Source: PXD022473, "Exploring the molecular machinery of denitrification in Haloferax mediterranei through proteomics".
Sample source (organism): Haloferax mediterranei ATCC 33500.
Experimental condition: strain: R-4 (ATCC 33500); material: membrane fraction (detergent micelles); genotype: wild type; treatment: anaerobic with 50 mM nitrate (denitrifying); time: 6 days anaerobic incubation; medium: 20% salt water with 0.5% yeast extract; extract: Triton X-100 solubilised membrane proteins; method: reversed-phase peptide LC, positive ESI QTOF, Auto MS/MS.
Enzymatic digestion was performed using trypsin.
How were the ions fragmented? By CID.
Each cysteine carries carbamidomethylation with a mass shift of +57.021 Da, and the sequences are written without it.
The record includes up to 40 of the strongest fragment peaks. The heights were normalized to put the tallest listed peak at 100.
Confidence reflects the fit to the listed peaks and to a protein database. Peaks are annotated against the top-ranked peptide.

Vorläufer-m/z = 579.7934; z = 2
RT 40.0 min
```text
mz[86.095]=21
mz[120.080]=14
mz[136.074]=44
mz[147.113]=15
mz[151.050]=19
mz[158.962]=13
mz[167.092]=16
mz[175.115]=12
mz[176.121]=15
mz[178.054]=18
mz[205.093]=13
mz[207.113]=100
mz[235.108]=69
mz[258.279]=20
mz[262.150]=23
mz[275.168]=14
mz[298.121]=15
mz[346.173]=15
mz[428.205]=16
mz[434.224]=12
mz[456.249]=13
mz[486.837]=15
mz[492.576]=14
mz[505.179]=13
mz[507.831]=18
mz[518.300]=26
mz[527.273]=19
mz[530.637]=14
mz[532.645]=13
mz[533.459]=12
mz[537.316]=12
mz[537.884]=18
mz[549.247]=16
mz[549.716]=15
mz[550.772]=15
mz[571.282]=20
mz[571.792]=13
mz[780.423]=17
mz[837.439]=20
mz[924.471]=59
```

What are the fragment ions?
120.08 = immonium F, 136.07 = immonium Y, 147.11 = y1, 207.11 = a2, 235.11 = b2, 275.17 = y2, 518.30 = y5, 527.27 = y10-H2O++, 571.28 = precursor-NH3++, 780.42 = y7, 837.44 = y8, 924.47 = y9

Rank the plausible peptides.
SFSGYVGSVQK
Confidence in the match: near certain
Could also be: none close

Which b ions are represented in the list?
b2.